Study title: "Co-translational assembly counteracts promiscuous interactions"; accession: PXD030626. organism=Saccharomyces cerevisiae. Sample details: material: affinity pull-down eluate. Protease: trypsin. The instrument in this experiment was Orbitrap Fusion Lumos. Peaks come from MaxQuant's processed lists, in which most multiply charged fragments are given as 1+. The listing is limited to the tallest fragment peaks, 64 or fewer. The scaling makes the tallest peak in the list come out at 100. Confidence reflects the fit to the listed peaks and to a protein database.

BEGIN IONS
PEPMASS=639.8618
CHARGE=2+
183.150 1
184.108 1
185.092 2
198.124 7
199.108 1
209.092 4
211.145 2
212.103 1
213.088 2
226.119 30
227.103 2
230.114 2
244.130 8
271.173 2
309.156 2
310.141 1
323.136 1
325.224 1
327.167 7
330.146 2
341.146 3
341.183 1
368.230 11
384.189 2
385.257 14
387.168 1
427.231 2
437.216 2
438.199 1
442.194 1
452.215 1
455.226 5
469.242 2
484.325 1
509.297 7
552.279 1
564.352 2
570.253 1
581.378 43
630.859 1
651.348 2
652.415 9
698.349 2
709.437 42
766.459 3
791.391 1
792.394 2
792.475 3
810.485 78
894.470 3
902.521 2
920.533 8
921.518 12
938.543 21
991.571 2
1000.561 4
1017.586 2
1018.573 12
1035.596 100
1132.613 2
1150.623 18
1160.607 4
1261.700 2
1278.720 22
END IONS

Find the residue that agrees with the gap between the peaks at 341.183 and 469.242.
The two peaks differ by 128.059; this matches glutamine (Q), residue mass 128.059.

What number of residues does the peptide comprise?
The peptide has 12 residues.

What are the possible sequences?
KDPQTGAPVPLR
Match probability: 99%
Alternative assignments: none in contention

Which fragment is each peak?
385.257: y3 +PLR, 484.325: y4 +V, 581.378: y5 +P, 652.415: y6 +A, 709.437: y7 +G, 810.485: y8 +T, 938.543: y9 +Q, 1035.596: y10 +P, 1150.623: y11 +D, 244.130: b2 +KD, 341.183: b3 +P, 469.242: b4 +Q, 698.349: b7 +TGA, 894.470: b9 +PV, 368.230: y3-NH3, 564.352: y5-NH3, 792.475: y8-H2O, 920.533: y9-H2O, 921.518: y9-NH3, 1017.586: y10-H2O, 1018.573: y10-NH3, 509.297: y10-H2O++, 1132.613: y11-H2O, 226.119: b2-H2O, 227.103: b2-NH3, 452.215: b4-NH3, 552.279: b5-H2O, 630.859: parent-H2O++, 1278.720: parent, 183.150: int PL-CO, 185.092: int DP-CO, 211.145: int PL, 212.103: int QT-H2O, 213.088: int DP, 230.114: int QT, 309.156: int PQT-H2O, 327.167: int PQT, 341.146: int DPQ, 384.189: int PQTG, 442.194: int DPQT, 455.226: int PQTGA

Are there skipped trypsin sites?
Number missed: 1, directly after K1.

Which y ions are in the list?
y3, y4, y5, y6, y7, y8, y9, y10 and y11.

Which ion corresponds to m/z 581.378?
m/z 581.378 is identified as y5, representing the last 5 residues (PVPLR), charge 1+.

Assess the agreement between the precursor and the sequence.
The computed m/z is 639.8619; the error is therefore -0.1 ppm.